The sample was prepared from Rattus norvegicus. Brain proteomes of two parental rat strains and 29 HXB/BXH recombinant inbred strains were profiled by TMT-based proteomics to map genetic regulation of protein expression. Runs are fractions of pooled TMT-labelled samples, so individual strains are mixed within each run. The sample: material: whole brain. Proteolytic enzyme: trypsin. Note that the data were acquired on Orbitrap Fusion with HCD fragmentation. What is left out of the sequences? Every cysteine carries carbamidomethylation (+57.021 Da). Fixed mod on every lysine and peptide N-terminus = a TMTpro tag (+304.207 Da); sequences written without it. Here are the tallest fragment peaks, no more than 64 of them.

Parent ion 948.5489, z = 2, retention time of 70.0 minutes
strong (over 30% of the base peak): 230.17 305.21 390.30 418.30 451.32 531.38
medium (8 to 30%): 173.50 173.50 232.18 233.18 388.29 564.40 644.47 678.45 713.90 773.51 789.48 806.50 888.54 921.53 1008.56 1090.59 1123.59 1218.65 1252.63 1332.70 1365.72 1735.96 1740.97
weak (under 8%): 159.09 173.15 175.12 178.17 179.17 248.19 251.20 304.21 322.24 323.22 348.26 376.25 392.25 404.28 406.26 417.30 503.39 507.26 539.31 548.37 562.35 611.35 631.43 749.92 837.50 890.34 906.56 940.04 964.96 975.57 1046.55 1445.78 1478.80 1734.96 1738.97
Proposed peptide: ILIEDSDQNLK
Reliability: 99%
Chemical formula: C71[13C]14H144N16[15N]4O27; Calculated mass: 1895.0861 Da; Mass error: -1.5 ppm; Bond coverage: 10 of 10; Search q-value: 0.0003; Species: Rattus norvegicus; Residues whose order the peaks leave open: none
Peak identities: 418.30: b1; 451.32: y1; 531.38: b2; 305.21: cleaved tag; 390.30: a1; 644.47: b3; 1008.56: y6; 678.45: y3; 888.54: b5; 1090.59: b7; 564.40: y2; 806.50: y4; 773.51: b4; 1252.63: y8; 1332.70: b9; 789.48: y4-NH3; 1218.65: b8; 921.53: y5; 1365.72: y9; 1123.59: y7; 1445.78: b10; 1478.80: y10; 940.04: precursor-NH3++; 503.39: a2; 975.57: b6